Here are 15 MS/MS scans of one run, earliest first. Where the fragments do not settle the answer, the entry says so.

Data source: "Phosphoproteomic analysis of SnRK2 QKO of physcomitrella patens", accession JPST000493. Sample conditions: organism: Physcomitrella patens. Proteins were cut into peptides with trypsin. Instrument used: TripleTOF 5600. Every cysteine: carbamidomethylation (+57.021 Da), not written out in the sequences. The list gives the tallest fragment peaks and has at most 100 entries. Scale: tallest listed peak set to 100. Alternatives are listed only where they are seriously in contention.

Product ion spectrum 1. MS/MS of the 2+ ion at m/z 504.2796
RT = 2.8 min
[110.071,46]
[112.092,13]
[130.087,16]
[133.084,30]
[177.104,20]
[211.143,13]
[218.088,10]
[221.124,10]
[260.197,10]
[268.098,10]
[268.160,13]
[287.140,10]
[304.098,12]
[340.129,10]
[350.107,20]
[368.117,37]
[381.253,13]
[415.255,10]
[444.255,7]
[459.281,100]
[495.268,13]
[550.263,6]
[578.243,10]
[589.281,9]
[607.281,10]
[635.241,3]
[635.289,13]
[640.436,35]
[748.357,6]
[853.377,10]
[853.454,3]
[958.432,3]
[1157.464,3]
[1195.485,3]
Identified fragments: imm H (110.07), y1-NH3 (130.09), y2 (260.20), a3 (340.13), b3-H2O (350.11), b3 (368.12), precursor-H2O 2+ (495.27), a5 (550.26), b5 (578.24), a6 (607.28), b6 (635.29), y6 (640.44), b7 (748.36)
Likeliest peptide: DDHPLGILK (prob. 30%)

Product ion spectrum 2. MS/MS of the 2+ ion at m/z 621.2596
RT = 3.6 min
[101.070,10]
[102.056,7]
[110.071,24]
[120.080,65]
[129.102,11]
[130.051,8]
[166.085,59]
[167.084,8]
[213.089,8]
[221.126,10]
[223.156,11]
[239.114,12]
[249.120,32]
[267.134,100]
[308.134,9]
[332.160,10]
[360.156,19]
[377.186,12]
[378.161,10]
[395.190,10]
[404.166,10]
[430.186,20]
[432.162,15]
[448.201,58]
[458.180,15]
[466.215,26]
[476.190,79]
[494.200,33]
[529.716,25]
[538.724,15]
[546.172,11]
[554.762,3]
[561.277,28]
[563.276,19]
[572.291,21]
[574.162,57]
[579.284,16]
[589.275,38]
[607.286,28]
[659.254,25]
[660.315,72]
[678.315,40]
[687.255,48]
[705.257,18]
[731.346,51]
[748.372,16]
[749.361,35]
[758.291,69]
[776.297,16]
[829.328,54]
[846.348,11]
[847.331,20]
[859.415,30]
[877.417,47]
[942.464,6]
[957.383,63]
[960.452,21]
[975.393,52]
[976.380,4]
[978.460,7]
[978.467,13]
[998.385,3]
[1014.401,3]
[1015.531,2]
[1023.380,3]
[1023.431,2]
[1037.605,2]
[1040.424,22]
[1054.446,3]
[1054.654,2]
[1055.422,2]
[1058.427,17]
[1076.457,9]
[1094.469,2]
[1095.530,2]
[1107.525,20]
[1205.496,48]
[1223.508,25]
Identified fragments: imm Q (101.07), a1 (102.06), imm H (110.07), imm F (120.08), y1 (166.09), TH internal (239.11), y2-H2O (249.12), y2 (267.13), y3-H2O (377.19), y3-NH3 (378.16), y3 (395.19), b5-H3PO4 (494.20), b10-H2O 2+ (529.72), b10 2+ (538.72), b5-H2O (574.16), b6-H3PO4 (607.29), b7-H3PO4 (678.32), b6-H2O (687.26), b6 (705.26), b8-H3PO4 (749.36), b7-H2O (758.29), b7 (776.30), b8-H2O (829.33), b8 (847.33), b9-H3PO4 (877.42), b9-H2O (957.38), b9 (975.39), b10-H3PO4 (978.47), b10-H2O (1058.43), b10 (1076.46), y10-H2O (1094.47)
Likeliest peptide: EGS[Phospho]THIAAQTF (prob. 50%) / EGST[Phospho]HIAAQTF (prob. 40%)

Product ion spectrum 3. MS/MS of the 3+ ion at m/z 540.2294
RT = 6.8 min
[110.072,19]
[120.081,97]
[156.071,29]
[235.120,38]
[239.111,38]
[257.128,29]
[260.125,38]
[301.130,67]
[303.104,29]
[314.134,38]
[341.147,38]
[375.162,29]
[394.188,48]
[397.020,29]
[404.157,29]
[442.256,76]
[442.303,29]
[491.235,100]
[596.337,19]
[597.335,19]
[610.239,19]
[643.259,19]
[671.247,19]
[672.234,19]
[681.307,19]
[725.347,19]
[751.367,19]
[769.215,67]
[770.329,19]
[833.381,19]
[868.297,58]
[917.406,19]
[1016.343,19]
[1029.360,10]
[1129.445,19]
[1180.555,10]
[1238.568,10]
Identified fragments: imm H (110.07), imm F (120.08), PH internal (235.12), y2-H2O (239.11), y2 (257.13), b2 (301.13), y3 (394.19), y4 (491.24), b6-H3PO4 (671.25), b6 (769.22), b7-H3PO4 (770.33), b7 (868.30)
Likeliest peptide: YHS[Phospho]DGEVFLPHTH (prob. 98%)

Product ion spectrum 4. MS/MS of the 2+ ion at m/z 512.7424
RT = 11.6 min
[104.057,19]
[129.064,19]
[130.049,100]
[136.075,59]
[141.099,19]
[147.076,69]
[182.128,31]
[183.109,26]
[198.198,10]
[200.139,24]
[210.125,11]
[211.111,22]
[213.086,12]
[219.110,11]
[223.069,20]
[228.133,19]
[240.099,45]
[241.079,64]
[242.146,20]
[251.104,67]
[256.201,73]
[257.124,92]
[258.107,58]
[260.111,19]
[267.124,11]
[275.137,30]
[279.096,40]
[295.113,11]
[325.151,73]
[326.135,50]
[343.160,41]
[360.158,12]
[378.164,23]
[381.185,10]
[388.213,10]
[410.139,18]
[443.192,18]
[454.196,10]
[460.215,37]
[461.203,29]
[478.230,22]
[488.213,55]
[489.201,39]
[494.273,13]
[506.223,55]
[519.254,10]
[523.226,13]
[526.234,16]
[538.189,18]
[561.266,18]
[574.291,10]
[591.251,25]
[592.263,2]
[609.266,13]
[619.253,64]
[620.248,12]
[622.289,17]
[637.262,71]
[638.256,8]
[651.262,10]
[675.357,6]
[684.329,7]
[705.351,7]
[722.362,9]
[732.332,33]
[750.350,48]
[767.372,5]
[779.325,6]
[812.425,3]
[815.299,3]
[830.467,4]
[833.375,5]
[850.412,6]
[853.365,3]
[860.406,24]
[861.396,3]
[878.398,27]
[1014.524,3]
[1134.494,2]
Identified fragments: y1-H2O (129.06), y1-NH3 (130.05), imm Y (136.08), y1 (147.08), a2 (200.14), b2-H2O (210.13), b2-NH3 (211.11), b2 (228.13), DY-CO internal (251.10), y2-H2O (257.12), y2-NH3 (258.11), y2 (275.14), DY internal (279.10), b3-H2O (325.15), b3-NH3 (326.14), b3 (343.16), VDY internal (378.16), y3 (388.21), a4 (478.23), b4-H2O (488.21), b4-NH3 (489.20), b4 (506.22), y4 (519.25), a5 (609.27), b5-H2O (619.25), b5-NH3 (620.25), b5 (637.26), b6-H2O (732.33), b6 (750.35), y6-H2O (779.33), a7 (850.41), b7-H2O (860.41), b7 (878.40)
Likeliest peptide: QVDYMIQQ (prob. 99%)

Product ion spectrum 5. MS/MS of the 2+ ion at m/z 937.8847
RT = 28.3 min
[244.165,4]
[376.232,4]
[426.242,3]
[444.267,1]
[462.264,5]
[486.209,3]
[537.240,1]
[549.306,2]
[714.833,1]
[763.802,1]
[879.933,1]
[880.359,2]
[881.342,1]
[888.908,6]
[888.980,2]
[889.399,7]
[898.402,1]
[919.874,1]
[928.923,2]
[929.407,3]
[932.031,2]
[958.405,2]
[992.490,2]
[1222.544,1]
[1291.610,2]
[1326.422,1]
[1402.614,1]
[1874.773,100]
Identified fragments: y2 (244.17), b5 (486.21), y5 (549.31), y13-H3PO4 2+ (714.83), y13 2+ (763.80), precursor-H3PO4 2+ (888.91), y9 (992.49), y11 (1222.54)
Likeliest peptide: GSGFHS[Phospho]DDESNIFSAPK (prob. 85%)

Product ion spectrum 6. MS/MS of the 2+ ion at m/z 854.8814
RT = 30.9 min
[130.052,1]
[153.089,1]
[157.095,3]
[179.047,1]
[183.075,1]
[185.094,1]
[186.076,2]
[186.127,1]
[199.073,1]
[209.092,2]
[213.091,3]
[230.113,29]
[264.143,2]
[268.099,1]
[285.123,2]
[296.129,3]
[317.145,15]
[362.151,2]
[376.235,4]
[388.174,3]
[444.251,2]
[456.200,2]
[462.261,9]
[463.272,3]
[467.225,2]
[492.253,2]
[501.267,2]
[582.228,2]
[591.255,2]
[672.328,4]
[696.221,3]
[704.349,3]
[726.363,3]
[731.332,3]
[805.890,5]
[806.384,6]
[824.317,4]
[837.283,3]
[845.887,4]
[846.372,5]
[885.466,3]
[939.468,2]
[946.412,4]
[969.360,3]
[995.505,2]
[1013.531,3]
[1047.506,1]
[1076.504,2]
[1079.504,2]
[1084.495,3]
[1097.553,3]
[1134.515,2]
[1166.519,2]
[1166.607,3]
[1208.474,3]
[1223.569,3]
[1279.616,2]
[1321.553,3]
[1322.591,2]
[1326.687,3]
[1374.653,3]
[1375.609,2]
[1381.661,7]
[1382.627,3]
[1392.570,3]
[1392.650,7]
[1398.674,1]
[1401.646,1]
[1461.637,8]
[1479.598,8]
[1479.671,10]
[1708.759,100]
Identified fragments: b2-NH3 (199.07), y2-NH3 (213.09), y2 (230.11), b3-H3PO4 (285.12), y3 (317.15), y5 (501.27), b6 (696.22), b13-H2O 2+ (731.33), precursor-H3PO4 2+ (805.89), b7 (824.32), precursor-H2O 2+ (845.89), precursor-NH3 2+ (846.37), y9 (1013.53), y12 (1326.69), b12-NH3 (1375.61), b13-H3PO4 (1381.66), b13-H2O (1461.64), b13 (1479.67), precursor (1708.76)
Likeliest peptide: SQS[Phospho]PESKPTWLASPN (prob. 50%) / S[Phospho]QSPESKPTWLASPN (prob. 5%)

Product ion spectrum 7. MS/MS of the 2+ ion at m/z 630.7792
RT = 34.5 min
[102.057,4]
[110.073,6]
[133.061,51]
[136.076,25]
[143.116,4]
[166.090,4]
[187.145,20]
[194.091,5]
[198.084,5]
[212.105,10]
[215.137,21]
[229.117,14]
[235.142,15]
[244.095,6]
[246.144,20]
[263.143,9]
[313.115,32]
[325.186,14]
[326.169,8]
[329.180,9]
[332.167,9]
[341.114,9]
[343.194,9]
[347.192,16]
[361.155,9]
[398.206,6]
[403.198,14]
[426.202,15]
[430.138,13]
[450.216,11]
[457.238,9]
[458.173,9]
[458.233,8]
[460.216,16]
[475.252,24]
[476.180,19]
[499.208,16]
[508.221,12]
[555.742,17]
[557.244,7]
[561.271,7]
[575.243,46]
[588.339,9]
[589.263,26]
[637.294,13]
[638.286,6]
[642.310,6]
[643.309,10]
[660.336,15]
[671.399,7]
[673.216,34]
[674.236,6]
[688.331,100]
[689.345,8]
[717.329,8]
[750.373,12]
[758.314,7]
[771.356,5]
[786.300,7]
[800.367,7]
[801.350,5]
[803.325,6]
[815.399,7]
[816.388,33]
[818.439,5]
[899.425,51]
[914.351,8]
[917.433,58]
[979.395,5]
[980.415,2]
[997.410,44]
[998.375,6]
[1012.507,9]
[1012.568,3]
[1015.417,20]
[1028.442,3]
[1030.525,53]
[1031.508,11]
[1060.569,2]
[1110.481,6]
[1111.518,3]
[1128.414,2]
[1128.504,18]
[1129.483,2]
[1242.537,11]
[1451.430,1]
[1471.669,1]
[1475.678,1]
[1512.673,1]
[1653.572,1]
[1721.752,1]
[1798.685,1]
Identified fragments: y1 (133.06), imm Y (136.08), TL-CO internal (187.15), TL internal (215.14), y2-NH3 (229.12), a2 (235.14), AGD internal (244.10), y2 (246.14), b2 (263.14), y3-H2O (329.18), b3-H3PO4 (332.17), y3 (347.19), b4-H3PO4 (403.20), b3 (430.14), y4-H2O (457.24), y4-NH3 (458.23), b5-H3PO4 (460.22), y4 (475.25), b6-H3PO4 (575.24), y5 (588.34), b6 (673.22), b7-H3PO4 (688.33), a7 (758.31), b7 (786.30), b8-H3PO4 (816.39), b8 (914.35), b9-H3PO4 (917.43), y9-H2O (980.42), b9-H2O (997.41), b9-NH3 (998.38), b9 (1015.42), b10-H3PO4 (1030.53), b10-H2O (1110.48), b10 (1128.50)
Likeliest peptide: VYS[Phospho]AGDIQTLN (prob. 99%)

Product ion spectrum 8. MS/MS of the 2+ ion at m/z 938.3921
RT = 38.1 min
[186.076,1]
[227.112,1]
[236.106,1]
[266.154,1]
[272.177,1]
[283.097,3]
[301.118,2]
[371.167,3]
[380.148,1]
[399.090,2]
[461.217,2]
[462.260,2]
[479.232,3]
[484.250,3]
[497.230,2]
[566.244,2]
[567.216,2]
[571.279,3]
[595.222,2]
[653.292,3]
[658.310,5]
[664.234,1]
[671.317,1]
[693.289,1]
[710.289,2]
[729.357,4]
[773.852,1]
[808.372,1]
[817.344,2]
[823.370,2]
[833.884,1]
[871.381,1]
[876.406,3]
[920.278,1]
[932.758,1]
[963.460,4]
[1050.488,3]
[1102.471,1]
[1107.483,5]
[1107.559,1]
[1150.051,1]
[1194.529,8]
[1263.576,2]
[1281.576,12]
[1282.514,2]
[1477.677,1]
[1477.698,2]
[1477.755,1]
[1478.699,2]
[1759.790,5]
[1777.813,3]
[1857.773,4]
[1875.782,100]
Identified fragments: y2 (227.11), b4-H3PO4 (301.12), y4 (371.17), b4 (399.09), y5 (484.25), b6-H3PO4 (497.23), a6 (567.22), y6 (571.28), b6 (595.22), y7 (658.31), b7-H2O (664.23), y8 (729.36), y17-H3PO4 2+ (773.85), y9 (876.41), y10 (963.46), y11 (1050.49), y13 (1194.53), y14-H2O (1263.58), y14 (1281.58), y16 (1477.70), y16 M+1 (1478.70), precursor (1875.78)
Likeliest peptide: SGSS[Phospho]PVSSGSSFASSLGSAH (prob. 90%)

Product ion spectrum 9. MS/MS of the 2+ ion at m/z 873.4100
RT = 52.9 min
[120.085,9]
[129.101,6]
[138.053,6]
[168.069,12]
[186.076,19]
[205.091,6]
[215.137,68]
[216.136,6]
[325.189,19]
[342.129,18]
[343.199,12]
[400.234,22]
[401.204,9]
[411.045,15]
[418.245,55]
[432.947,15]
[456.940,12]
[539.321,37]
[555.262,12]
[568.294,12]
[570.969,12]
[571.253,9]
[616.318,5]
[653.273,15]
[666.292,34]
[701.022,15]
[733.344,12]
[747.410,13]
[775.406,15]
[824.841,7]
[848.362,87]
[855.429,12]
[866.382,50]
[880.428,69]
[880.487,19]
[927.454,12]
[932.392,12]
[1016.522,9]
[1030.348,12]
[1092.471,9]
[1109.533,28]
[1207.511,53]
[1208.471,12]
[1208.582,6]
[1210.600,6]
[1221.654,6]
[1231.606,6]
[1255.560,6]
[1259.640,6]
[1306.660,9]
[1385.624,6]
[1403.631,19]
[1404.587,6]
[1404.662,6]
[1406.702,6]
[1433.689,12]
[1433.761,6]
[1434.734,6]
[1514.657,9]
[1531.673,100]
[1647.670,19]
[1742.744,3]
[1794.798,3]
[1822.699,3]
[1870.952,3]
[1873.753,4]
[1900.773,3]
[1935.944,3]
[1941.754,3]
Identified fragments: y2 (215.14), y3-H2O (325.19), PED internal (342.13), y3 (343.20), y5 (539.32), b10-H3PO4 2+ (555.26), b5-H3PO4 (568.29), b7-H2O (848.36), b7 (866.38), y8 (880.43), b9 (1092.47), b10-H3PO4 (1109.53), b10 (1207.51), b12-H2O (1385.62), b12 (1403.63), b13-H3PO4 (1433.69), b13-NH3 (1514.66), b13 (1531.67)
Likeliest peptide: RNS[Phospho]IDSLPEDPVQPV (prob. 65%) / RNSIDS[Phospho]LPEDPVQPV (prob. 20%)

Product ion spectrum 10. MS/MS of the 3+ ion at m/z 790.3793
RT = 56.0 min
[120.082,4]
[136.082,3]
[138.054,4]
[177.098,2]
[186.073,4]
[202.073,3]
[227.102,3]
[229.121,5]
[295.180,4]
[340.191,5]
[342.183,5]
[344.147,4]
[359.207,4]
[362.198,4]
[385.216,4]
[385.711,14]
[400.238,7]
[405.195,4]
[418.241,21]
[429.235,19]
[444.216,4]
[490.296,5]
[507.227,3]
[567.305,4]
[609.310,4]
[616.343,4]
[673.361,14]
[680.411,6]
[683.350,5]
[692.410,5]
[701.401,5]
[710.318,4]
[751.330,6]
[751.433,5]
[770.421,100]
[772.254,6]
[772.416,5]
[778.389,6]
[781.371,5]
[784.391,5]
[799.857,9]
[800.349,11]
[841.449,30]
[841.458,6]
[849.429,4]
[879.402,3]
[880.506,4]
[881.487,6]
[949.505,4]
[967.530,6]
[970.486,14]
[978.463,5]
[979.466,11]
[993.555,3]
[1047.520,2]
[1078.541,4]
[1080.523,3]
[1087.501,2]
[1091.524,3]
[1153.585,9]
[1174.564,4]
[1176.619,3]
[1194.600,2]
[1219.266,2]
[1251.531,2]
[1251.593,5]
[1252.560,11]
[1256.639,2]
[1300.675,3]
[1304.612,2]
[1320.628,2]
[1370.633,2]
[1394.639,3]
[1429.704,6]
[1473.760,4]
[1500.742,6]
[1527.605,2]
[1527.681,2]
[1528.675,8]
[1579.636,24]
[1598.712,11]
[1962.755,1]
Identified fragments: imm F (120.08), b2 (229.12), y3-NH3 (342.18), y3 (359.21), b3 (385.22), y8 2+ (385.71), y6 (616.34), y7 (673.36), b6-H3PO4 (680.41), b7-H3PO4 (751.43), y8 (770.42), b6 (778.39), b14 2+ (799.86), y9 (841.45), b7 (849.43), b8-H3PO4 (880.51), b9-H3PO4 (967.53), y10 (970.49), b8 (978.46), b8 M+1 (979.47), b11-H3PO4 (1153.59), y12 (1174.56), b12-H3PO4 (1300.68), b13-H3PO4 (1429.70), b14-H3PO4 (1500.74), b13 (1527.68), b13 M+1 (1528.68), b14 (1598.71)
Likeliest peptide: VERLS[Phospho]IAESEGFEAPGSVASPR selected as M+1 (prob. 99%)

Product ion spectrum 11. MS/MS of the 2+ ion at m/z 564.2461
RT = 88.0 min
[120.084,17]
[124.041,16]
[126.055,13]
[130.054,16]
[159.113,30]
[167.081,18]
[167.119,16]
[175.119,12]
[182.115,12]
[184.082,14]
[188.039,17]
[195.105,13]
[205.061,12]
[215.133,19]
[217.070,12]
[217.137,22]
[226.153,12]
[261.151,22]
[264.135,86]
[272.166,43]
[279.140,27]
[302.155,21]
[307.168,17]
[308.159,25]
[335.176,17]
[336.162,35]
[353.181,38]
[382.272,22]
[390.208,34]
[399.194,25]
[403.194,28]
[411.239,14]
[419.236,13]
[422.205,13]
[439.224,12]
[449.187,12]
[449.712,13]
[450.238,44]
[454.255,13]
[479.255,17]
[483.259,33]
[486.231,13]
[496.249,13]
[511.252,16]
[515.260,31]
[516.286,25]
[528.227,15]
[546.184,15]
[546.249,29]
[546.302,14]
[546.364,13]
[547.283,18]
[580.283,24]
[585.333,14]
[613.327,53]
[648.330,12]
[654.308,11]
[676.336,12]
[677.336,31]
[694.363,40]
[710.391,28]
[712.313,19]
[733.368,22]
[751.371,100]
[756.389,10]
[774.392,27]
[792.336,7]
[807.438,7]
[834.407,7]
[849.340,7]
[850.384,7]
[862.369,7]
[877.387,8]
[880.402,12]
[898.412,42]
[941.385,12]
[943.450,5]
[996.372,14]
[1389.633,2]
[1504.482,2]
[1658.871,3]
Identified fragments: a2 (159.11), y2 (279.14), y3 (336.16), b4-H3PO4 (353.18), PFGM[Oxidation] internal (449.19), b5-H3PO4 (450.24), precursor-H3PO4 2+ (515.26), y5-CH4SO (516.29), b6-H3PO4 (547.28), y5 (580.28), y6 (677.34), b7-H3PO4 (694.36), y7-CH4SO (710.39), b8-H3PO4 (751.37), y7 (774.39), b7 (792.34), b8 (849.34), y8-CH4SO (877.39), b9-H3PO4 (898.41), y8 (941.39), b9 (996.37)
Likeliest peptide: SVS[Phospho]PPPFGM[Oxidation]L (prob. 75%) / S[Phospho]VSPPPFGM[Oxidation]L (prob. 20%)

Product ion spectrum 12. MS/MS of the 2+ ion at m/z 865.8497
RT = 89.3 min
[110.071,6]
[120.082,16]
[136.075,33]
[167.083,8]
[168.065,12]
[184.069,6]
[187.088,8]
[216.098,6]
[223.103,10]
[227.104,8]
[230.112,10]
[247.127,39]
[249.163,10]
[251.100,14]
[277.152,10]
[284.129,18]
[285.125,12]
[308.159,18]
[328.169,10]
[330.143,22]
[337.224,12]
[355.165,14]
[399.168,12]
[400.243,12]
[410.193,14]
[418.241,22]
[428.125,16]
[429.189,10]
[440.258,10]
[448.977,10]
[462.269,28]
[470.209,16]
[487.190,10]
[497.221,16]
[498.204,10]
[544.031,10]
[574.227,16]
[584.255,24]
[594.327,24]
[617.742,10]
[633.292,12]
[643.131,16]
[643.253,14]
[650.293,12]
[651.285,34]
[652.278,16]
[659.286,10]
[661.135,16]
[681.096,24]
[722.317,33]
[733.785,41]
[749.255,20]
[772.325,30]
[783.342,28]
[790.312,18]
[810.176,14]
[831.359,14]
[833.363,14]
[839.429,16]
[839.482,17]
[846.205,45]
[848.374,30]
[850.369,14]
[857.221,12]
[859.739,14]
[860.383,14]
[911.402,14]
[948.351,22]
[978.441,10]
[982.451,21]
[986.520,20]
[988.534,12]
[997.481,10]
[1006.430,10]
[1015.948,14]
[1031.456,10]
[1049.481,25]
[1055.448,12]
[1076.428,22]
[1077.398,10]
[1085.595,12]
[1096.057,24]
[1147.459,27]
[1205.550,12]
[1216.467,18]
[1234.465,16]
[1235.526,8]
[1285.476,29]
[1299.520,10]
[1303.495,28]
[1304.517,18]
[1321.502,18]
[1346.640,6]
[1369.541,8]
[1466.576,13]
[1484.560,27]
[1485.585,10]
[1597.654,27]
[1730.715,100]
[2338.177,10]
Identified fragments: imm Y (136.08), b2-H3PO4 (167.08), y2 (247.13), b3-H3PO4 (330.14), y3 (410.19), b3 (428.13), y4 (497.22), y5 (584.26), b6-H3PO4 (651.29), b7-H3PO4 (722.32), b6 (749.26), y7 (783.34), b8-H3PO4 (850.37), y8 (911.40), b8 (948.35), b9-H3PO4 (978.44), y9 (982.45), b10-H3PO4 (1049.48), b9 (1076.43), b10 (1147.46), b11-H2O (1216.47), b11 (1234.47), b12-H2O (1303.50), b12 (1321.50), b13-H2O (1466.58), b13 (1484.56), b14 (1597.65)
Likeliest peptide: S[Phospho]PYSAYAQQASSYLD (prob. 95%)

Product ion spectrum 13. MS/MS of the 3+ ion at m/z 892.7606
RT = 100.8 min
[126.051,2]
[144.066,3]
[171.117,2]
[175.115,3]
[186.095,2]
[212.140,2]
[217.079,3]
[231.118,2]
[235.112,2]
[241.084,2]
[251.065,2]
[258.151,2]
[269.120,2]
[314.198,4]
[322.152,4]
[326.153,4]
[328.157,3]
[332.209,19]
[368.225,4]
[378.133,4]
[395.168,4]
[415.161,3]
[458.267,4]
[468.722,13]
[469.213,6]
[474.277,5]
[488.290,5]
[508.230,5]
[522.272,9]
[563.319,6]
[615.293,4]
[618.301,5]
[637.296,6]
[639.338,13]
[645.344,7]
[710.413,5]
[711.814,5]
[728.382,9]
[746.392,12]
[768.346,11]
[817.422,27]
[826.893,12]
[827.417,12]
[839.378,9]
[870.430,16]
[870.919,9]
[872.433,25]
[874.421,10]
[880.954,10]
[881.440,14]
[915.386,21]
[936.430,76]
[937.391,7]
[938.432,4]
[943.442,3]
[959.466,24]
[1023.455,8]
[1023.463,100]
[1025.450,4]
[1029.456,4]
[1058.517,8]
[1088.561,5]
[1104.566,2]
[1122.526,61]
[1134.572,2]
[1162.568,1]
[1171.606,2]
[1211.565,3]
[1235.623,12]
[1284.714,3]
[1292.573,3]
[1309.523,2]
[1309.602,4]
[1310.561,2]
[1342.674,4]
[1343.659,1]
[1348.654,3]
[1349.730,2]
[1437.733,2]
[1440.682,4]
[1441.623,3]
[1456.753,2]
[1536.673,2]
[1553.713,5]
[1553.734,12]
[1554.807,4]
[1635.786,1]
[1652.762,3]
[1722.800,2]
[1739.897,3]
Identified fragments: y2 (322.15), y8 2+ (468.72), y4 (522.27), PPPVTA internal (563.32), y11 2+ (618.30), y5 (637.30), b7-H3PO4 (645.34), b8-H3PO4 (746.39), y6 (768.35), b9-H3PO4 (817.42), y7 (839.38), y17-NH3 2+ (872.43), y17 2+ (880.95), b9 (915.39), y8 (936.43), y9-CH4SO (959.47), y9 (1023.46), y22-H2O 2+ (1104.57), y10 (1122.53), y11 (1235.62), y25 2+ (1309.60), b14-NH3 (1310.56), b15-H3PO4 (1342.67), b16 (1553.73), b17-H3PO4 (1554.81), b17-NH3 (1635.79), b18-NH3 (1722.80)
Likeliest peptide: GQS[Phospho]PPPVTAPGNGSLLVSPAMDLSM[Oxidation]R selected as M+1 (prob. 75%) / GQSPPPVT[Phospho]APGNGSLLVSPAMDLSM[Oxidation]R selected as M+1 (prob. 15%) / GQS[Phospho]PPPVTAPGN[Deamidated]GSLLVSPAMDLSM[Oxidation]R (prob. 5%)

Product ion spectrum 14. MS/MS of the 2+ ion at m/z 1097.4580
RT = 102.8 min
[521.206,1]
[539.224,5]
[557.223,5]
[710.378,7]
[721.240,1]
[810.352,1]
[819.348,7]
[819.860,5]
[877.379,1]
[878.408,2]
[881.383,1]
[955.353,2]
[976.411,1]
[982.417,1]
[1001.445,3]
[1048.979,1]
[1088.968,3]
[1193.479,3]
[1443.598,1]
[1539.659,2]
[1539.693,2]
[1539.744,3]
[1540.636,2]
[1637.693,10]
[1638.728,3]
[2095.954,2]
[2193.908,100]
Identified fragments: b8-H2O (539.22), b8 (557.22), y8 (710.38), y17-H2O 2+ (810.35), y17 2+ (819.35), y9 (877.38), y21 2+ (976.41), b12 (1001.45), y13 (1193.48), y15 (1443.60), y17-H3PO4 (1539.69), y16 (1540.64), y17 (1637.69), precursor (2193.91)
Likeliest peptide: GGAGGEGAPPSYGGSDS[Phospho]PPSGAGPK (prob. 85%)

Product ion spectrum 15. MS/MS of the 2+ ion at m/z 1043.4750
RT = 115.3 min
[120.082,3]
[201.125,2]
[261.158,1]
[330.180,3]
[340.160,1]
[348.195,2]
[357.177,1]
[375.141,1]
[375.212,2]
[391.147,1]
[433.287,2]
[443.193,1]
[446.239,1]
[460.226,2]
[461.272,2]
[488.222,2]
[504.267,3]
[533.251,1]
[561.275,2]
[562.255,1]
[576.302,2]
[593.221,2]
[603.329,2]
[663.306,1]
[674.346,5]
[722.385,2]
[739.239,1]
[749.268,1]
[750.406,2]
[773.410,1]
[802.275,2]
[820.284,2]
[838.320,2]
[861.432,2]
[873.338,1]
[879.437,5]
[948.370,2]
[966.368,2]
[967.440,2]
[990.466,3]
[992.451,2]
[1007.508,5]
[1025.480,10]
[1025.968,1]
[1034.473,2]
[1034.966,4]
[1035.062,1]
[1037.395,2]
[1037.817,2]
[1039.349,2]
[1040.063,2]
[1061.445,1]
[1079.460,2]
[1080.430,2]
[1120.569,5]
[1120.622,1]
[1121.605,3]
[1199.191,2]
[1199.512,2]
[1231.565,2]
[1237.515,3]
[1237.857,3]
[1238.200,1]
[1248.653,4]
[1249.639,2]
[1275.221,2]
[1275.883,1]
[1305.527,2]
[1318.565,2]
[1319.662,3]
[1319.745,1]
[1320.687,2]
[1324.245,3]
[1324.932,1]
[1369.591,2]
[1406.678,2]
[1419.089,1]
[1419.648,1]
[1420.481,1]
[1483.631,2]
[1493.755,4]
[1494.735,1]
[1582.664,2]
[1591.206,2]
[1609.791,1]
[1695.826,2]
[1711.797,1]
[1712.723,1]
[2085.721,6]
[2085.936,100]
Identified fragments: imm F (120.08), b4 (391.15), y4 (504.27), y5 (603.33), b8-H2O (749.27), y6 (750.41), b9-H2O (820.28), b9 (838.32), y7-H2O (861.43), y7 (879.44), b10-H2O (948.37), b10 (966.37), y8-NH3 (990.47), y8 (1007.51), precursor-H2O 2+ (1034.47), precursor-NH3 2+ (1034.97), b11-H2O (1061.45), b11 (1079.46), y9 (1120.57), y10 (1248.65), b13-H2O (1318.57), y11 (1319.66), b14 (1483.63), y13 (1493.76), b15 (1582.66), y15 (1695.83)
Likeliest peptide: TSDSSDSSAQIQEFVEDLK (prob. 99%)